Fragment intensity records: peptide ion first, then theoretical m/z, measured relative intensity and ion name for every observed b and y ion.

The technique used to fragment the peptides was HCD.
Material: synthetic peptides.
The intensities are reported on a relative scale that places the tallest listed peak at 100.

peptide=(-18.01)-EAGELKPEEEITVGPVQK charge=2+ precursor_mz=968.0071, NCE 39
x=147.1128 y=11 "y1"; x=183.0764 y=17 "b2"; x=240.0979 y=5 "b3"; x=275.1714 y=41 "y2"
x=369.1405 y=100 "b4"; x=374.2398 y=9 "y3"; x=471.2926 y=43 "y4"; x=482.2245 y=14 "b5"
x=483.2324 y=2 "b9 2+"; x=528.3140 y=89 "y5"; x=627.3824 y=19 "y6"; x=654.8195 y=3 "b12 2+"
x=707.3723 y=4 "b7"; x=728.4301 y=19 "y7"; x=781.3909 y=2 "b15 2+"; x=836.4149 y=3 "b8"
x=841.5142 y=5 "y8"; x=965.4575 y=5 "b9"; x=970.5568 y=2 "y9"; x=1094.5000 y=11 "b10"
x=1099.5994 y=2 "y10"; x=1207.5841 y=3 "b11"; x=1228.6420 y=1 "y11"; x=1308.6318 y=3 "b12"
x=1325.6947 y=12 "y12"; x=1453.7897 y=2 "y13"; x=1464.7217 y=1 "b14"

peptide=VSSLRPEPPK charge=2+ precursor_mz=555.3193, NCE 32
x=147.1128 y=7 "y1"; x=187.1077 y=11 "b2"; x=244.1656 y=31 "y2"; x=272.1661 y=1 "b5 2+"
x=341.2183 y=76 "y3"; x=385.2138 y=7 "b7 2+"; x=433.7402 y=13 "b8 2+"; x=462.2691 y=5 "y8 2+"
x=482.2665 y=2 "b9 2+"; x=505.7851 y=17 "y9 2+"; x=543.3250 y=14 "b5"; x=567.3137 y=6 "y5"
x=640.3777 y=4 "b6"; x=723.4148 y=3 "y6"; x=769.4203 y=100 "b7"; x=836.4988 y=2 "y7"
x=866.4730 y=24 "b8"; x=923.5309 y=16 "y8"; x=1010.5629 y=18 "y9"

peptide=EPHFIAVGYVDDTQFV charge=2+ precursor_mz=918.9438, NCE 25
x=118.0863 y=6 "y1"; x=265.1547 y=100 "y2"; x=364.1616 y=6 "b3"; x=393.2133 y=19 "y3"
x=494.2609 y=5 "y4"; x=507.7558 y=11 "b9 2+"; x=511.2299 y=5 "b4"; x=557.2900 y=6 "b10 2+"
x=609.2878 y=5 "y5"; x=624.3140 y=18 "b5"; x=672.3170 y=10 "b12 2+"; x=695.3511 y=29 "b6"
x=722.8408 y=44 "b13 2+"; x=724.3148 y=5 "y6"; x=786.8701 y=76 "b14 2+"; x=794.4196 y=53 "b7"
x=823.3832 y=9 "y7"; x=860.4043 y=65 "b15 2+"; x=1014.5043 y=39 "b9"; x=1043.4680 y=14 "y9"
x=1113.5728 y=49 "b10"; x=1142.5364 y=8 "y10"; x=1213.5735 y=5 "y11"; x=1228.5997 y=12 "b11"
x=1343.6266 y=17 "b12"; x=1444.6743 y=18 "b13"; x=1572.7329 y=23 "b14"

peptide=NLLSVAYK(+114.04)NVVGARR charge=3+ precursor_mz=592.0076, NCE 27
x=228.1343 y=17 "b2"; x=341.2183 y=10 "b3"; x=428.2504 y=2 "b4"; x=507.3018 y=1 "y8 2+"
x=588.8334 y=6 "y9 2+"; x=624.3520 y=16 "y10 2+"; x=673.8862 y=15 "y11 2+"; x=717.4022 y=76 "y12 2+"
x=773.9443 y=100 "y13 2+"; x=830.4863 y=2 "y14 2+"

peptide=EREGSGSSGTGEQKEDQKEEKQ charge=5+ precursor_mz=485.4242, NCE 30
x=147.0764 y=100 "y1"; x=275.1714 y=25 "y2"; x=280.1272 y=4 "b5 2+"; x=286.1510 y=11 "b2"
x=331.1794 y=12 "y5 2+"; x=352.1539 y=4 "b7 2+"; x=395.2087 y=65 "y6 2+"; x=404.2140 y=20 "y3"
x=430.5493 y=3 "y10 3+"; x=452.7222 y=12 "y7 2+"; x=472.2150 y=40 "b4"; x=492.5706 y=28 "y12 3+"
x=517.2435 y=14 "y8 2+"; x=526.2532 y=37 "y13 3+"; x=533.2566 y=37 "y4"; x=545.2603 y=77 "y14 3+"
x=559.2471 y=48 "b5"; x=574.2710 y=70 "y15 3+"; x=581.2910 y=17 "y9 2+"; x=603.2817 y=15 "y16 3+"
x=616.2686 y=73 "b6"; x=622.2888 y=10 "y17 3+"; x=645.3203 y=17 "y10 2+"; x=661.3515 y=16 "y5"
x=703.3005 y=30 "b7"; x=709.8416 y=12 "y11 2+"; x=738.3522 y=67 "y12 2+"; x=788.8761 y=19 "y13 2+"
x=790.3326 y=5 "b8"; x=817.3868 y=31 "y14 2+"; x=847.3541 y=5 "b9"; x=860.9028 y=9 "y15 2+"
x=904.4371 y=6 "y7"; x=1033.4796 y=5 "y8"

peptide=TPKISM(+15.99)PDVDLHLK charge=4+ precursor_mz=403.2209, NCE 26
x=147.1128 y=21 "y1"; x=199.1077 y=6 "b2"; x=199.1315 y=11 "y3 2+"; x=255.6736 y=62 "y4 2+"
x=260.1969 y=23 "y2"; x=264.1630 y=2 "b5 2+"; x=312.8431 y=22 "y8 3+"; x=327.2027 y=3 "b3"
x=337.6807 y=3 "b6 2+"; x=362.7213 y=9 "y6 2+"; x=397.2558 y=27 "y3"; x=420.2347 y=9 "y7 2+"
x=440.2867 y=5 "b4"; x=443.7206 y=7 "b8 2+"; x=468.7611 y=100 "y8 2+"; x=503.6096 y=19 "y13 3+"
x=510.3398 y=26 "y4"; x=527.3188 y=18 "b5"; x=542.2788 y=2 "y9 2+"; x=625.3668 y=40 "y5"
x=674.3542 y=15 "b6"; x=706.3843 y=6 "y12 2+"; x=724.4352 y=40 "y6"; x=839.4622 y=42 "y7"
x=936.5149 y=17 "y8"

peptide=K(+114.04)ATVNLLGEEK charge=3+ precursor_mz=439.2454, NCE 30
x=147.1128 y=31 "y1"; x=276.1554 y=27 "y2"; x=288.1554 y=3 "y5 2+"; x=314.1823 y=11 "b2"
x=314.6743 y=3 "b5 2+"; x=344.6974 y=11 "y6 2+"; x=371.2163 y=2 "b6 2+"; x=405.1980 y=2 "y3"
x=415.2299 y=21 "b3"; x=462.2195 y=100 "y4"; x=514.2984 y=19 "b4"; x=575.3035 y=56 "y5"
x=585.3117 y=2 "b10 2+"; x=628.3413 y=46 "b5"; x=688.3876 y=57 "y6"; x=741.4254 y=31 "b6"
x=802.4305 y=8 "y7"; x=901.4989 y=2 "y8"

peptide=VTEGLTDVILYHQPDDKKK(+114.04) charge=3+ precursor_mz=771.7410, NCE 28
x=201.1234 y=32 "b2"; x=261.1557 y=9 "y1"; x=387.1874 y=9 "b4"; x=389.2507 y=8 "y2"
x=500.2715 y=6 "b5"; x=517.3456 y=15 "y3"; x=555.2885 y=7 "y8 2+"; x=632.3726 y=7 "y4"
x=636.8202 y=9 "y9 2+"; x=671.3561 y=5 "b12 2+"; x=693.3622 y=21 "y10 2+"; x=749.9042 y=30 "y11 2+"
x=799.4385 y=15 "y12 2+"; x=844.4523 y=32 "y6"; x=856.9520 y=37 "y13 2+"; x=907.4758 y=88 "y14 2+"
x=964.0178 y=18 "y15 2+"; x=992.5286 y=100 "y16 2+"; x=1057.0498 y=97 "y17 2+"; x=1107.5737 y=33 "y18 2+"
x=1109.5698 y=13 "y8"; x=1272.6332 y=10 "y9"; x=1385.7172 y=6 "y10"

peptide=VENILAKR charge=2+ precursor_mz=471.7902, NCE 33
x=175.1190 y=17 "y1"; x=229.1183 y=41 "b2"; x=300.7132 y=1 "y5 2+"; x=303.2139 y=5 "y2"
x=343.1612 y=30 "b3"; x=357.7347 y=14 "y6 2+"; x=374.2510 y=25 "y3"; x=422.2560 y=15 "y7 2+"
x=456.2453 y=4 "b4"; x=487.3351 y=69 "y4"; x=600.4191 y=28 "y5"; x=714.4621 y=100 "y6"
x=843.5047 y=36 "y7"

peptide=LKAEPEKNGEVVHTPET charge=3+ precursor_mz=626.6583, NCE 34
x=120.0655 y=18 "y1"; x=242.1863 y=31 "b2"; x=249.1081 y=7 "y2"; x=313.2234 y=13 "b3"
x=346.1609 y=100 "y3"; x=442.2660 y=13 "b4"; x=447.2086 y=23 "y4"; x=455.7533 y=1 "b8 2+"
x=484.2640 y=1 "b9 2+"; x=539.3188 y=1 "b5"; x=548.7853 y=2 "b10 2+"; x=584.2675 y=12 "y5"
x=598.3195 y=4 "b11 2+"; x=605.8068 y=6 "y11 2+"; x=647.8537 y=2 "b12 2+"; x=668.3614 y=5 "b6"
x=670.3281 y=2 "y12 2+"; x=683.3359 y=6 "y6"; x=716.3832 y=6 "b13 2+"; x=718.8544 y=29 "y13 2+"
x=766.9070 y=4 "b14 2+"; x=782.4043 y=3 "y7"; x=783.3757 y=3 "y14 2+"; x=796.4564 y=4 "b7"
x=818.8943 y=8 "y15 2+"; x=879.9547 y=2 "b16 2+"; x=968.4683 y=5 "y9"; x=1082.5112 y=6 "y10"
x=1096.5634 y=2 "b10"; x=1195.6317 y=4 "b11"; x=1210.6062 y=2 "y11"; x=1294.7002 y=5 "b12"
x=1436.7015 y=3 "y13"

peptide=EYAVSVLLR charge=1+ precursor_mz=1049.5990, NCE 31
x=175.1190 y=100 "y1"; x=293.1132 y=14 "b2"; x=364.1503 y=41 "b3"; x=463.2187 y=20 "b4"
x=550.2507 y=27 "b5"; x=649.3192 y=22 "b6"; x=762.4033 y=22 "b7"; x=920.5564 y=63 "y8"

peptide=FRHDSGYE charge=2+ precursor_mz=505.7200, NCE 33
x=148.0604 y=46 "y1"; x=278.6350 y=5 "b4 2+"; x=304.1768 y=10 "b2"; x=311.1237 y=17 "y2"
x=322.1510 y=10 "b5 2+"; x=350.6617 y=36 "b6 2+"; x=432.1858 y=8 "y7 2+"; x=441.2357 y=6 "b3"
x=556.2626 y=22 "b4"; x=643.2947 y=9 "b5"; x=700.3162 y=100 "b6"; x=707.2631 y=5 "y6"
x=863.3795 y=26 "b7"